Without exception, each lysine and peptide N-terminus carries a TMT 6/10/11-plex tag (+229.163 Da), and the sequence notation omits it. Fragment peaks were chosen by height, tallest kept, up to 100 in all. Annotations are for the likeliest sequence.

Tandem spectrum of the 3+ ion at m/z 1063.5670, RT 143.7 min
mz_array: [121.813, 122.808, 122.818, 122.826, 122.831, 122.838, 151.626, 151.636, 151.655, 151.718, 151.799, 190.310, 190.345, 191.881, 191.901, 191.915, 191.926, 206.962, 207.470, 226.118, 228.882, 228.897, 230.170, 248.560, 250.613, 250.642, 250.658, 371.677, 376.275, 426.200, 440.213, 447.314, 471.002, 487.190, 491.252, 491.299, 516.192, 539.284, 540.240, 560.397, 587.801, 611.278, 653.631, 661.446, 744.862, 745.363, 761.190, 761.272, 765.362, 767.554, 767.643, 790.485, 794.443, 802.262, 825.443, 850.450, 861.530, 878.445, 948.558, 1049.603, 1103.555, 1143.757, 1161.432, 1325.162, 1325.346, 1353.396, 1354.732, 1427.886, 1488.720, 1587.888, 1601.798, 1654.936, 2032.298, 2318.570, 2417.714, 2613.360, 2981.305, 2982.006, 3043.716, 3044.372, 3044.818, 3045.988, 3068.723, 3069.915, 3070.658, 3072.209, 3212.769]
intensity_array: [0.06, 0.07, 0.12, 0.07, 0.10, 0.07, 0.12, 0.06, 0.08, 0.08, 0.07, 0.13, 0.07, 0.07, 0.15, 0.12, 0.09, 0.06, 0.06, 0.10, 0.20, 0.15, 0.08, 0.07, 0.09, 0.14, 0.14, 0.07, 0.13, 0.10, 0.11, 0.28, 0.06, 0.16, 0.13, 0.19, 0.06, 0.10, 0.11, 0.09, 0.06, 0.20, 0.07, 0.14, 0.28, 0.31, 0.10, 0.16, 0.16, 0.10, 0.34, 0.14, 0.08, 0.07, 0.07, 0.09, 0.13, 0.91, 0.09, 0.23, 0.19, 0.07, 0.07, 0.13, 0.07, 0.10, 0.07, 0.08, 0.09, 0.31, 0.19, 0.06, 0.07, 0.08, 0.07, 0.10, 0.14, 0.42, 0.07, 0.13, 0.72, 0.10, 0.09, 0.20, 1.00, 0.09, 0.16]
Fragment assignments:
mz,ion
376.275,y1 +K
447.314,y2 +A
560.397,y3 +I
661.446,y4 +T
790.485,y5 +E
861.530,y6 +A
948.558,y7 +S
1049.603,y8 +T
1587.888,y13
794.443,y13^2+
765.362,b5
878.445,b6 +L
1103.555,b9 +PGA
1488.720,b13
1601.798,b14 +L
850.450,a6
226.118,internal-PGA
426.200,internal-PGAAE
440.213,internal-PLDN
539.284,internal-PLDNV
540.240,internal-PGAAEN
230.170,whole tag
Leading candidate: SEDFGLPGAAENALPLDNVTSAETIAK
Est. probability: 0.99
Mods: only the fixed ones
Explained intensity: 30%
Cleavages seen: 13 of 26
Precursor neutral mass: 3187.679 Da
Stretches of unproven order: S1-G5, P7-A9, A10-A13, P15-V19

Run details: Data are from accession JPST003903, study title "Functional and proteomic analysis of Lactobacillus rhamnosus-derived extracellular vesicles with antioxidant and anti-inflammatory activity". The material is from Lacticaseibacillus rhamnosus. Conditions of this sample: strain: BS-Pro-8 (KCTC 15876BP); material: bacterial vesicles (extracellular vesicles and cell-derived vesicles, pooled); method: TMT 6-plex, nano-LC C18, Orbitrap Exploris 480; tmt channels: extracellular vesicles and cell-derived vesicles. The proteins had been digested by trypsin. The method of fragmentation was HCD.